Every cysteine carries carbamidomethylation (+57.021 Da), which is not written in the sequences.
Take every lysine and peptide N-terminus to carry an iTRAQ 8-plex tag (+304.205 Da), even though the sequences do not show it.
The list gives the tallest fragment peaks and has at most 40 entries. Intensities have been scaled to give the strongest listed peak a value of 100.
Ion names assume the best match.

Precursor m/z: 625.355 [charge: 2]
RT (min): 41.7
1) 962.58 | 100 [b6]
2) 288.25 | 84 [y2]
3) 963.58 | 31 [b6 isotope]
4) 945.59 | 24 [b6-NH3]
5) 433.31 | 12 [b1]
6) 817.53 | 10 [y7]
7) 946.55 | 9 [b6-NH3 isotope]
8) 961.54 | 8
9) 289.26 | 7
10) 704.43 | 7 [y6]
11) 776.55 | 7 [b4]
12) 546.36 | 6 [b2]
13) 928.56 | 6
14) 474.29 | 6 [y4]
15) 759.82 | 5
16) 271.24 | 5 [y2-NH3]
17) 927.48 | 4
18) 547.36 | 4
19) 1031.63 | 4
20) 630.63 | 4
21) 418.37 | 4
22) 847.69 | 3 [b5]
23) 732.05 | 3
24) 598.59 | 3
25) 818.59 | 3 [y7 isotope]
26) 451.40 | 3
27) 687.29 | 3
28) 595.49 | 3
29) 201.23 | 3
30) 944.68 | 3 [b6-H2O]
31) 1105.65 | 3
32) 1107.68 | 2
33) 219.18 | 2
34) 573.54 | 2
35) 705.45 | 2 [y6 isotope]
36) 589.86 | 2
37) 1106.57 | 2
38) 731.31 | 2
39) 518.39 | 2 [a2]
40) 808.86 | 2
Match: QLTEADLR [secure, 98%]
Modifications: only the fixed ones
Chemical formula: C46[13C]7H92N15[15N]O18
Calculated monoisotopic mass: 1248.6981 Da
Protein: MAGUK p55 subfamily member 2 (Mpp2, D3ZAA9)
Precursor neutral mass: 1248.695 Da
Order taken from the database: T3-E4, L7-R8

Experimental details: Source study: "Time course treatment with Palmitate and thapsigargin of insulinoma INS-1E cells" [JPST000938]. Origin (species): Rattus rattus. Recorded for this sample: material: INS-1E insulinoma cells; strain: INS-1E. Peptides were generated by digestion with trypsin. The instrument in this experiment was LTQ Orbitrap Velos; ions were fragmented by CID. MS2 resolution: low (0.5 m/z tolerance).